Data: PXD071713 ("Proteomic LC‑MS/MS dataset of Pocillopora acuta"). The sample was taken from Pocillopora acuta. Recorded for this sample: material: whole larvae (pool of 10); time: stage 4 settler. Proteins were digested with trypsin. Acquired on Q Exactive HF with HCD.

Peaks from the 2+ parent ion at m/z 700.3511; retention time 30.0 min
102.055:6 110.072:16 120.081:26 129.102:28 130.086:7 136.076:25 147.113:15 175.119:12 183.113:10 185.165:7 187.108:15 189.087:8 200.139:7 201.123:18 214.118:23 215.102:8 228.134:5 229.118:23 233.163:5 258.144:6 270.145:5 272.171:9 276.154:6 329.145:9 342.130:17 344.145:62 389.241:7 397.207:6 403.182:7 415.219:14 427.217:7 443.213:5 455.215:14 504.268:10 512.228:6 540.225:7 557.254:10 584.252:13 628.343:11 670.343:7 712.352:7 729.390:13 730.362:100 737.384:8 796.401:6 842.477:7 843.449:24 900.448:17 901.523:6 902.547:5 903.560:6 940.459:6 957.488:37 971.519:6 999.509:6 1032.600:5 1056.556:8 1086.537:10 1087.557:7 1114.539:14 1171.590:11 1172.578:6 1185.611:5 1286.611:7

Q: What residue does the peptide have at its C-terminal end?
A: It is lysine (K).

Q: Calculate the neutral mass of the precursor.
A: Result 1398.688 Da; calc: (m/z − 1.00728) × 2.

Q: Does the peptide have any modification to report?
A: No, none to report.

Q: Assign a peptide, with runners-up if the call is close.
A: LDDVNLPEDIEK (confident)

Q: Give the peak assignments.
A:
* 102.055 = imm. E
* 129.102 = y1-H2O
* 130.086 = y1-NH3
* 147.113 = y1
* 187.108 = internal DV-CO
* 200.139 = internal NL-CO
* 201.123 = a2
* 214.118 = internal VN
* 215.102 = internal DV
* 228.134 = internal NL
* 229.118 = b2
* 258.144 = y2-H2O
* 276.154 = y2
* 329.145 = internal DVN
* 342.130 = internal PED
* 344.145 = b3
* 389.241 = y3
* 415.219 = a4
* 443.213 = b4
* 455.215 = internal LPED
* 504.268 = y4
* 540.225 = b5-NH3
* 557.254 = b5
* 584.252 = internal PEDIE
* 670.343 = b6
* 712.352 = y6-H2O
* 730.362 = y6
* 843.449 = y7
* 940.459 = y8-NH3
* 957.488 = y8
* 1056.556 = y9
* 1171.590 = y10
* 1286.611 = y11

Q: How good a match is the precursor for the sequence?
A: The error is -0.1 ppm relative to the theoretical m/z of 700.3512.

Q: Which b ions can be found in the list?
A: b2, b3, b4, b5 and b6.

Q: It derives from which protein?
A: Calponin-homology (CH) domain-containing protein (pdam_00020414, A0A3M6UWJ8, Pocillopora damicornis), residues 2079 to 2090; the same sequence is also encoded elsewhere (other genes: 1).